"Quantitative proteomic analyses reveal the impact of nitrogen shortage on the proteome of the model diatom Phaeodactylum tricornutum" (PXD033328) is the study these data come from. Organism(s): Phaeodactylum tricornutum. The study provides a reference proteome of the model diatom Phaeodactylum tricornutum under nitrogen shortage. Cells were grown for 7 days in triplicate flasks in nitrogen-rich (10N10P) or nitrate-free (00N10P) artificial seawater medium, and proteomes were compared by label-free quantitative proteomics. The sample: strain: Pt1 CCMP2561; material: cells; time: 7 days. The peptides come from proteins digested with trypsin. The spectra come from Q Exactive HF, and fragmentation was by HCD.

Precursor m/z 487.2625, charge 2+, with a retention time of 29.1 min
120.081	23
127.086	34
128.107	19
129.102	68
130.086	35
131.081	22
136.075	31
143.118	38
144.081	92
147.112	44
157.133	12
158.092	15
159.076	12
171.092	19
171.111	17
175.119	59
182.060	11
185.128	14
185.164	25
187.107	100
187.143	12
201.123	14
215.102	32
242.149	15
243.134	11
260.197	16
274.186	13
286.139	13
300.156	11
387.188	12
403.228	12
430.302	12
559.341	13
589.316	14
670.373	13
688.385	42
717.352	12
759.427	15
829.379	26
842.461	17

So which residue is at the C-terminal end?
K (lysine).

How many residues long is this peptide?
A total of 9 residues.

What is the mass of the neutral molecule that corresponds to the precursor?
972.510 Da, i.e. (m/z − 1.00728) × 2.

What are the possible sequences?
DVAVALEEK
Estimated confidence: 99%
Close rivals: n/a

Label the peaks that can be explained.
187.11  a2
129.10  y1-18
147.11  y1
688.39  y6
130.09  y1-17
215.10  b2
242.15  internal AVA
759.43  y7
589.32  y5
286.14  b3
670.37  y6-18
387.19  y3-18

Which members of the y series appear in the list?
y1, y5, y6 and y7.